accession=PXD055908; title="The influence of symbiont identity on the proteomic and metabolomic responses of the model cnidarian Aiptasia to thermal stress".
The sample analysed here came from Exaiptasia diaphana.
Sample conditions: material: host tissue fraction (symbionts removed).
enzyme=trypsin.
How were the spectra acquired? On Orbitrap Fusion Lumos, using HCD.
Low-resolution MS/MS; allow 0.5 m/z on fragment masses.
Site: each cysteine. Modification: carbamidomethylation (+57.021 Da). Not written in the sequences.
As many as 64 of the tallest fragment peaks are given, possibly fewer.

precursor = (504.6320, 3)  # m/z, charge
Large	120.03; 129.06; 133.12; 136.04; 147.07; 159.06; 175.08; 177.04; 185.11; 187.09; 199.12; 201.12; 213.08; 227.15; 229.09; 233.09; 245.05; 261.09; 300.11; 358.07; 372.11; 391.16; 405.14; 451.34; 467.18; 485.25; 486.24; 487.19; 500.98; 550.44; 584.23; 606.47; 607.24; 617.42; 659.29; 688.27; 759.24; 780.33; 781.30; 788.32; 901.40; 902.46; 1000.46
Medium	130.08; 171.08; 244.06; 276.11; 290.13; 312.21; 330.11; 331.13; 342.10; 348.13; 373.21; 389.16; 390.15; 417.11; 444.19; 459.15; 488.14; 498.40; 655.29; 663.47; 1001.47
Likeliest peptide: DAILVVLEELNKR (99%)
Calculated mass: 1510.8719 Da | Error: +1.5 ppm | Intensity explained: 31% | Bond coverage: 9 of 12 | From protein: Vacuolar protein-sorting-associated protein 25 (A0A913XN02) | Position in protein: 75-87 | Organism: Exaiptasia diaphana
Assigned peaks: 175.08 is y1 | 417.11 is y3 | 659.29 is y5 | 330.11 is y5²⁺ | 788.32 is y6 | 901.40 is y7 | 451.34 is y7²⁺ | 1000.46 is y8 | 500.98 is y8²⁺ | 550.44 is y9²⁺ | 607.24 is y10²⁺ | 405.14 is y10³⁺ | 663.47 is y11²⁺ | 187.09 is b2 | 300.11 is b3 | 159.06 is a2 | 902.46 is y7 13C | 1001.47 is y8 13C